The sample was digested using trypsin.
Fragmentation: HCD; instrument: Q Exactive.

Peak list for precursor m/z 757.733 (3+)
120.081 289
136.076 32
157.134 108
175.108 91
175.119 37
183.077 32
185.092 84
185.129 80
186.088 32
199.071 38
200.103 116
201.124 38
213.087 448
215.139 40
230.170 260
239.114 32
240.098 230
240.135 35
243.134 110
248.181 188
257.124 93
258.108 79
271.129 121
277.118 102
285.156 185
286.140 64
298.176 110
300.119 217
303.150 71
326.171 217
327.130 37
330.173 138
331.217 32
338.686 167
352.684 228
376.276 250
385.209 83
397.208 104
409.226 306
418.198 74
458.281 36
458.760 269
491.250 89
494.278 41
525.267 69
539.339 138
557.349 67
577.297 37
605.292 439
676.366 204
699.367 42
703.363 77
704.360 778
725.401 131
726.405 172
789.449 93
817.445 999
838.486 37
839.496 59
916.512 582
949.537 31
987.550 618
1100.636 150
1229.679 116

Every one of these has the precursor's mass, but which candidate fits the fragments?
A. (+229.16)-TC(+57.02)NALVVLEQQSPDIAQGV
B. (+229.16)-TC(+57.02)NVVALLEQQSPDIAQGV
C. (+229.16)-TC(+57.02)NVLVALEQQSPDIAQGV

Choose C, (+229.16)-TC(+57.02)NVLVALEQQSPDIAQGV.

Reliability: 0.99
Peaks accounted for:
* 175.108 = y2
* 230.170 = tag ion
* 257.124 = int. AQG
* 285.156 = y3-18
* 286.140 = y3-17
* 300.119 = int. SPD
* 326.171 = int. PDI
* 331.217 = b1
* 397.208 = int. PDIA
* 491.250 = b2
* 525.267 = int. PDIAQ
* 577.297 = a3
* 605.292 = b3
* 676.366 = a4
* 699.367 = y7
* 704.360 = b4
* 789.449 = a5
* 817.445 = b5
* 916.512 = b6
* 987.550 = b7
* 1100.636 = b8
* 1229.679 = b9